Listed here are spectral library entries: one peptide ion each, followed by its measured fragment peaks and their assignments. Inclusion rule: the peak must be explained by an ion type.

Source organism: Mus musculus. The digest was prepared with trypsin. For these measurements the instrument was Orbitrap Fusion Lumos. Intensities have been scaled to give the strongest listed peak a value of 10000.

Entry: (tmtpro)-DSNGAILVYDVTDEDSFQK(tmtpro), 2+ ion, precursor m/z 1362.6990
305.214 : 2590 [cleaved tag]
420.241 : 3772 [b1]
451.319 : 6416 [y1]
479.277 : 316 [a2]
507.273 : 977 [b2]
561.365 : 333 [y2-H2O]
562.352 : 1195 [y2-NH3]
579.378 : 2673 [y2]
593.321 : 471 [a3]
621.316 : 2466 [b3]
678.336 : 2532 [b4]
721.379 : 2671 [a5]
726.447 : 1958 [y3]
731.368 : 401 [b5-H2O]
749.374 : 10000 [b5]
813.478 : 4834 [y4]
834.461 : 1692 [a6]
844.452 : 391 [b6-H2O]
862.458 : 9106 [b6]
928.503 : 1327 [y5]
947.546 : 311 [a7]
957.534 : 490 [b7-H2O]
975.541 : 7305 [b7]
1039.539 : 381 [y6-H2O]
1046.621 : 293 [a8]
1074.608 : 4204 [b8]
1172.573 : 1152 [y7]
1237.676 : 850 [b9]
1273.617 : 1266 [y8]
1352.696 : 1543 [b10]
1372.694 : 1036 [y9]
1451.765 : 367 [b11]
1487.719 : 986 [y10]
1650.785 : 1066 [y11]
1667.843 : 354 [b13]
1749.838 : 477 [y12]
Estimated probability: 0.99

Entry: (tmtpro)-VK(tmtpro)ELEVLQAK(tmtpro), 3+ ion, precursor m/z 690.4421
305.214 : 4542 [cleaved tag]
404.283 : 2263 [b1]
451.320 : 7198 [y1]
522.357 : 6547 [y2]
633.391 : 1772 [y3-NH3]
650.416 : 4977 [y3]
763.500 : 3664 [y4]
862.567 : 1668 [y5]
965.627 : 3149 [b3]
1078.712 : 2077 [b4]
1207.755 : 10000 [b5]
1278.830 : 1257 [a6]
1306.822 : 8938 [b6]
1419.907 : 4480 [b7]
1547.966 : 2800 [b8]
1666.039 : 1425 [y9]
Estimated probability: 0.99